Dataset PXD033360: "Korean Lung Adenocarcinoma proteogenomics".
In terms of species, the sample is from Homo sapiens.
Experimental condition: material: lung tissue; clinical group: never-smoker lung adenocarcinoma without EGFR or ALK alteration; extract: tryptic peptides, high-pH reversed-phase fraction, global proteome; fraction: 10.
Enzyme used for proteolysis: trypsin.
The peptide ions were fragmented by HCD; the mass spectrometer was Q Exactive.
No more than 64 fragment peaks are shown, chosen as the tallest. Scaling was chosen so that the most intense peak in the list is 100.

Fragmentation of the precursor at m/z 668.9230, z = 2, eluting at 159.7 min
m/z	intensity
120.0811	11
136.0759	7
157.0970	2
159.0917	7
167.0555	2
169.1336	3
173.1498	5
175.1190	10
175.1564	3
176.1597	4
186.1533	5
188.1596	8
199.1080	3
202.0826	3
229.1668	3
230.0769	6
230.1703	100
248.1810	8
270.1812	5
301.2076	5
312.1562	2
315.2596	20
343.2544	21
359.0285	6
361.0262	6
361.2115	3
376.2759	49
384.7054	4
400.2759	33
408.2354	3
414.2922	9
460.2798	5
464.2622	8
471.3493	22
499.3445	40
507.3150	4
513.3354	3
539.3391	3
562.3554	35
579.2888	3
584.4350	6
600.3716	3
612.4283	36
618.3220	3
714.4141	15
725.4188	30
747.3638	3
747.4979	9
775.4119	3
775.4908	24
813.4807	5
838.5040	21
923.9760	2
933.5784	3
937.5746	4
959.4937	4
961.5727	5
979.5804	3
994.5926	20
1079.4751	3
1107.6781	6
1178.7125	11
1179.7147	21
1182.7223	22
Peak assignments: [(376.2759, "y1"), (562.3554, "y2"), (725.4188, "y3"), (838.5040, "y4"), (937.5746, "y5"), (994.5926, "y6"), (343.2544, "b1"), (400.2759, "b2"), (499.3445, "b3"), (612.4283, "b4"), (775.4908, "b5"), (961.5727, "b6"), (315.2596, "a1"), (471.3493, "a3"), (584.4350, "a4"), (747.4979, "a5"), (933.5784, "a6"), (157.0970, "int. GV"), (270.1812, "int. GVL"), (136.0759, "imm(Y)"), (159.0917, "imm(W)"), (230.1703, "whole tag")]
Candidates:
1) (+229.16)-LGVLYWK(+229.16) (prob. 99%)
PTMs: a TMT 6/10/11-plex tag on the N-terminus and a TMT 6/10/11-plex tag on K7 | Chemical formula: C61[13C]8H107N11[15N]2O13 | Theoretical neutral mass: 1335.8320 Da | Share of listed intensity explained: 68% | Bonds covered: 6 of 6 | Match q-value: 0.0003 | Taxon: Homo sapiens | Measured neutral mass: 1335.831 Da